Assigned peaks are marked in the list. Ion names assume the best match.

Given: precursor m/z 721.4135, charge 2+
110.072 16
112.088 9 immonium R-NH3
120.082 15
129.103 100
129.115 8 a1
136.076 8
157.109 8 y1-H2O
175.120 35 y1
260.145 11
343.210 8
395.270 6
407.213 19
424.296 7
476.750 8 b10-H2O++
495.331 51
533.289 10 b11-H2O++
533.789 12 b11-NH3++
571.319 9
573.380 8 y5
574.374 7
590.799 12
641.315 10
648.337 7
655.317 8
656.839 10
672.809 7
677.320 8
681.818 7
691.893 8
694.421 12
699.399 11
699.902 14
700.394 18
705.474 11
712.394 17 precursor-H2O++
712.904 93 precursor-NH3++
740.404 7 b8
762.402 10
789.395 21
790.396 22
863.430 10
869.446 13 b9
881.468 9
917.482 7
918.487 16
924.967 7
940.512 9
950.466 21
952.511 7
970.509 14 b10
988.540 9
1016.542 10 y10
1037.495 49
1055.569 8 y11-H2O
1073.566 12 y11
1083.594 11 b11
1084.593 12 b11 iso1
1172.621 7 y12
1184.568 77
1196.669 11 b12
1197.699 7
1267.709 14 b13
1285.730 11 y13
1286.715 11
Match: RLVGGAGEETILAR - 99%
Chemical formula: C61H108N20O20 | Share of listed intensity explained: 33% | Source protein: Flotillin-like protein FloA (floA, A0A1M6AAI3)

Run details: The sample was obtained from Desulfofundulus sp. TPOSR. Sample details: strain: TPOSR (DSM 110707); genome: GCF_011393055.1; material: cells; treatment: methanol (20 mM) as electron donor; time: mid-exponential phase. The proteins underwent trypsin digestion. How were the spectra acquired? On Orbitrap Exploris 480, using HCD.